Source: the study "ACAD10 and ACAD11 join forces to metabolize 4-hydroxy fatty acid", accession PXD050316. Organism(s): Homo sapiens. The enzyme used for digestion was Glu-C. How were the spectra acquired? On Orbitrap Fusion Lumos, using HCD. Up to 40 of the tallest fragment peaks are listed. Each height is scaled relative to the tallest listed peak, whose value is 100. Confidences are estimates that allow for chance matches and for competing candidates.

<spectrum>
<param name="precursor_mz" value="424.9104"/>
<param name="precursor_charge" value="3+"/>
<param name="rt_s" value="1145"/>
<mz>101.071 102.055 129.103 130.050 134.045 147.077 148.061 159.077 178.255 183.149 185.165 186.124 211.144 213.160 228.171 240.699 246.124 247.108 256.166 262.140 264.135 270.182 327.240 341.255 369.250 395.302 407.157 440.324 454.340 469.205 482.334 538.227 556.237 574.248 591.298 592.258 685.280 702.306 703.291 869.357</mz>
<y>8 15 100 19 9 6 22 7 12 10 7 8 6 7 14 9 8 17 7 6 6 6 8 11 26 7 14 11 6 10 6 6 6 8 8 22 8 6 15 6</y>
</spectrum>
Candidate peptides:
#1 VKVLLQGKGDSE (fairly confident)
Mods: none
Formula: C55H97N15O19
Theoretical neutral mass: 1271.7085 Da
Precursor mass error: +0.7 ppm
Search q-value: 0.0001
Protein: Myosin-9 (MYH9, P35579)
Species: Homo sapiens
Residues the ladder does not order: V1-K2, L5-Q6, G7-S11
Peak labels: 148.061 is y1, 592.258 is y6, 228.171 is b2, 327.240 is b3, 440.324 is b4, 130.050 is y1-H2O, 574.248 is y6-H2O, 702.306 is y7-H2O, 703.291 is y7-NH3, 211.144 is b2-NH3, 341.255 is internal KVL, 454.340 is internal KVLL, 101.071 is imm Q, 102.055 is imm E